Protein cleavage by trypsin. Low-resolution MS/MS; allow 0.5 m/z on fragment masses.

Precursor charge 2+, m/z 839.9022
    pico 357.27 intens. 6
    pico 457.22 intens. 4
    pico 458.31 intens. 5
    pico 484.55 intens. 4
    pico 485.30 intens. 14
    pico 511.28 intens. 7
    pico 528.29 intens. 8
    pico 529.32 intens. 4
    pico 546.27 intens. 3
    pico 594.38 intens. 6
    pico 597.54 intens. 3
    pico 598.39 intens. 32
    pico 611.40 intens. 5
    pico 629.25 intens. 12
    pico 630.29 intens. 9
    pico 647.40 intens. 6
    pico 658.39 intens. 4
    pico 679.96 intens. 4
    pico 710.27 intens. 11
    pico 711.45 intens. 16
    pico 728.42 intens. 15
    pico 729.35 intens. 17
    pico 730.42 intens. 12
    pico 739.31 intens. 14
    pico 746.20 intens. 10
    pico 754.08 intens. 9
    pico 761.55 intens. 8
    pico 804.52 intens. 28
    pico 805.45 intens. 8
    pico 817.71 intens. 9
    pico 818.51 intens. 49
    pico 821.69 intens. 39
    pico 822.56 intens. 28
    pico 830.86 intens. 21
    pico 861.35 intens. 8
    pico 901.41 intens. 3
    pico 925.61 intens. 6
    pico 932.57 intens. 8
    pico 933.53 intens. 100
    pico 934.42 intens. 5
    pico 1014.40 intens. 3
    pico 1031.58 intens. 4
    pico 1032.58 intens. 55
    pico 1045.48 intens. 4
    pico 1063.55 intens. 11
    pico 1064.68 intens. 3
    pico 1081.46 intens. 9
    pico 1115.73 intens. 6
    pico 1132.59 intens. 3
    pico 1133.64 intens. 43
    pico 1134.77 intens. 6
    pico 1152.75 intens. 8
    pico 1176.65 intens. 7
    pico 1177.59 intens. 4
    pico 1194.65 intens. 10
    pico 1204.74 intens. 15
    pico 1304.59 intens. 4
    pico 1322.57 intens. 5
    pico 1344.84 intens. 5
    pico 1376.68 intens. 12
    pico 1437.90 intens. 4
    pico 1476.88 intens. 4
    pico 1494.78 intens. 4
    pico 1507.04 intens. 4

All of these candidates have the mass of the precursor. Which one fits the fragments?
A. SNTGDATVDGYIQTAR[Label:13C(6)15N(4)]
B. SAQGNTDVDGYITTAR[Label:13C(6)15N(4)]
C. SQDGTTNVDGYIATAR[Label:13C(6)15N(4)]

A - SNTGDATVDGYIQTAR[Label:13C(6)15N(4)]. Matching b and y ions: 19 for A, 5 for B and 4 for C.

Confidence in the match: 99%
Fragment ions:
* 357.27 = y3
* 457.22 = b5-H2O
* 485.30 = y4
* 528.29 = b6-H2O
* 546.27 = b6
* 598.39 = y5
* 629.25 = b7-H2O
* 647.40 = b7
* 728.42 = b8-H2O
* 729.35 = b8-NH3
* 739.31 = y14^2
* 761.55 = y6
* 818.51 = y7
* 830.86 = precursor-H2O^2
* 861.35 = b9
* 901.41 = b10-NH3
* 933.53 = y8
* 934.42 = y8 13C
* 1032.58 = y9
* 1063.55 = b11-H2O
* 1064.68 = b11-H2O 13C
* 1081.46 = b11
* 1115.73 = y10-H2O
* 1133.64 = y10
* 1134.77 = y10 13C
* 1176.65 = b12-H2O
* 1194.65 = b12
* 1204.74 = y11
* 1304.59 = b13-H2O
* 1322.57 = b13
* 1376.68 = y13
* 1494.78 = b15